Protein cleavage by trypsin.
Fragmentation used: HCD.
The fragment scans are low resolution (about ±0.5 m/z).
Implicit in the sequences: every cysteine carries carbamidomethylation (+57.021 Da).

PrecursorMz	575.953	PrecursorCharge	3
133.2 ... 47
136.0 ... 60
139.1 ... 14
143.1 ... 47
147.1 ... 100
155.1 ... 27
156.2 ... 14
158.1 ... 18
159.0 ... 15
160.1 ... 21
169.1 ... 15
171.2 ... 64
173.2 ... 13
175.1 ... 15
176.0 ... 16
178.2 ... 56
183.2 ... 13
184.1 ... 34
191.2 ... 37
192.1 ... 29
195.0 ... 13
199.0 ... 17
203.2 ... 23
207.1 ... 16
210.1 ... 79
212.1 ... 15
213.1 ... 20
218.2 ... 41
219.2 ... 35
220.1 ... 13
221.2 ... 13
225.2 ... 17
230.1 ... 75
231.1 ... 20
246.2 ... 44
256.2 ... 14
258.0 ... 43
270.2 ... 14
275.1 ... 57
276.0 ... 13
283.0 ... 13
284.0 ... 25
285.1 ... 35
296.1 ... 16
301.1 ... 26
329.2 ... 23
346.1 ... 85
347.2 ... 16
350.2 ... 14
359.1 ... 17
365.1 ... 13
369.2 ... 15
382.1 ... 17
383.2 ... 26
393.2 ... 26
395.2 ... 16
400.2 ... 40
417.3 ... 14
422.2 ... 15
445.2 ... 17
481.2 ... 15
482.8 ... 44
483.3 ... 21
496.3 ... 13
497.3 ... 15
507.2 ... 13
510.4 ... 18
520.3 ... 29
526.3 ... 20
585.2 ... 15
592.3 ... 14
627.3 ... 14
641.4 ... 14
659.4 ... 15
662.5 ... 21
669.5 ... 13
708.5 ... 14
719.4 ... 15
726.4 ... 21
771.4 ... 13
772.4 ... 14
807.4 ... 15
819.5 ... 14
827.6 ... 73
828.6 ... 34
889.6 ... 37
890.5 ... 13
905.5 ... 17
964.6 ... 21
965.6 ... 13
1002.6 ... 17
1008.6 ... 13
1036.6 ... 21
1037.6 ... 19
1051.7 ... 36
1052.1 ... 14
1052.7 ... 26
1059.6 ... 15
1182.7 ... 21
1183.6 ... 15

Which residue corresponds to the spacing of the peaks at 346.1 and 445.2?
The gap amounts to 99.1; the matching residue is valine (V) at residue mass 99.1.

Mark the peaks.
136.0 [immonium Y] | 147.1 [y1] | 246.2 [y2] | 258.0 [b2-NH3] | 275.1 [b2] | 329.2 [b3-NH3] | 346.1 [b3] | 393.2 [y3] | 445.2 [b4] | 482.8 [y8^2] | 526.3 [y9^2 or b5-H2O] | 592.3 [y10^2] | 641.4 [y11^2] | 669.5 [y5] | 726.4 [y13^2] | 827.6 [y7] | 828.6 [y7 13C] | 964.6 [y8] | 965.6 [y8 13C] | 1051.7 [y9] | 1182.7 [y10] | 1183.6 [y10 13C]

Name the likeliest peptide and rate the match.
{"CNAVVMSHGTLYFVK": "99%"}

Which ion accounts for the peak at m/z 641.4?
Ion: y11^2. m/z: 641.4. Corresponds to the last 11 residues (VMSHGTLYFVK), charge 2+.

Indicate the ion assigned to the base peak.
That's y1 at m/z 147.1, in other words the last residue (K), charge 1+.

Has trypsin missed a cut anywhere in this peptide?
No site was missed.

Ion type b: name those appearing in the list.
b2, b3 and b4.